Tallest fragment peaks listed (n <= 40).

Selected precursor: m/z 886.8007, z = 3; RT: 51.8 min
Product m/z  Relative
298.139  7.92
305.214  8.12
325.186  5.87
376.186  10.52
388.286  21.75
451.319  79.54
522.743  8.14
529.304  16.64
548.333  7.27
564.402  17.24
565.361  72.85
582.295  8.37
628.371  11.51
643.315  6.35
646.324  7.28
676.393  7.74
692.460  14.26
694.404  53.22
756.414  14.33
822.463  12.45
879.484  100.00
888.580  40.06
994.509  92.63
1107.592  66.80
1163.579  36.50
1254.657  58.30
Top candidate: (+304.21)-RTVEEEDQIFLDGQENK(+304.21)
How sure: confident
Molecular formula: C102[13C]14H186N26[15N]4O40 | Precursor error: +0.3 ppm | Bonds covered: 10 of 16
Labelled peaks: 305.214 [intact tag], 376.186 [int. FLD], 451.319 [y1], 548.333 [y2-NH3], 565.361 [y2], 582.295 [b7^2+], 646.324 [b8^2+], 676.393 [y3-H2O], 694.404 [y3], 822.463 [y4], 879.484 [y5], 994.509 [y6], 1107.592 [y7], 1163.579 [b7], 1254.657 [y8]

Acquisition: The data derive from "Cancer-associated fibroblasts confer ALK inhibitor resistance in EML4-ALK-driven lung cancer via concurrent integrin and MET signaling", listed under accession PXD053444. The sample is from Homo sapiens. Recorded for this sample: run type: fraction series; extract: whole proteome (no phospho-enrichment); tmt channels: vehicle (DMSO) or ALK inhibitor (AL1), monoculture or coculture with fibroblasts, 4 replicates each; fraction: 04. Digestion: trypsin. Measurements were performed with Q Exactive as the instrument.